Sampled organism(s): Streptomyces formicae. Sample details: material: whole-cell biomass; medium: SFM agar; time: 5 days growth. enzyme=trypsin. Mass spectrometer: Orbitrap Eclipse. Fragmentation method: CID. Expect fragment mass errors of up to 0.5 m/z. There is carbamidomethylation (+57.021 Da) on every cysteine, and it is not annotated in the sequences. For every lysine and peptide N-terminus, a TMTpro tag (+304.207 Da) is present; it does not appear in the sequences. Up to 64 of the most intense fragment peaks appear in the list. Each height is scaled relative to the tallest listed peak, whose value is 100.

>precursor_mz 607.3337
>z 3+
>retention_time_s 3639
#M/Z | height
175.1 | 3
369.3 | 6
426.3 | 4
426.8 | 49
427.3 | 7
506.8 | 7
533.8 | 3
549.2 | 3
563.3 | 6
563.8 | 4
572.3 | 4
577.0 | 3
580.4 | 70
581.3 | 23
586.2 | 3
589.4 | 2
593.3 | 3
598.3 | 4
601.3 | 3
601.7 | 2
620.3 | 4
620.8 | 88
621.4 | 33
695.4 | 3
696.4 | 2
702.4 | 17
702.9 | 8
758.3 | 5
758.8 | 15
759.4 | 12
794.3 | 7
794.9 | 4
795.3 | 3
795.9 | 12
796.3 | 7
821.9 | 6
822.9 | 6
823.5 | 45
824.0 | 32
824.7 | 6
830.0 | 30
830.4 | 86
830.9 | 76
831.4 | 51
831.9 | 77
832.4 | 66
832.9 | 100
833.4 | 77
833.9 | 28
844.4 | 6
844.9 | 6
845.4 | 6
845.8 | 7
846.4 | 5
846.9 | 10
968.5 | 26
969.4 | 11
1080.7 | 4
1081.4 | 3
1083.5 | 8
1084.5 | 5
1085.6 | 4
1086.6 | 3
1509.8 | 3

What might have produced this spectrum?
1) KDCLDYIER | firm, 99%

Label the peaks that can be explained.
620.8 -> b5^2, 580.4 -> y4, 426.8 -> b2^2, 823.5 -> b8^2, 968.5 -> y7, 581.3 -> y4 iso1, 702.4 -> b6^2, 758.8 -> b7^2, 969.4 -> y7 iso1, 1083.5 -> y8, 369.3 -> b1^2, 1084.5 -> y8 iso1, 695.4 -> y5, 175.1 -> y1, 601.7 -> parent-H2O^3

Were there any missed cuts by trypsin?
1, namely after K1.

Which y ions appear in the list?
y1, y4, y5, y7 and y8.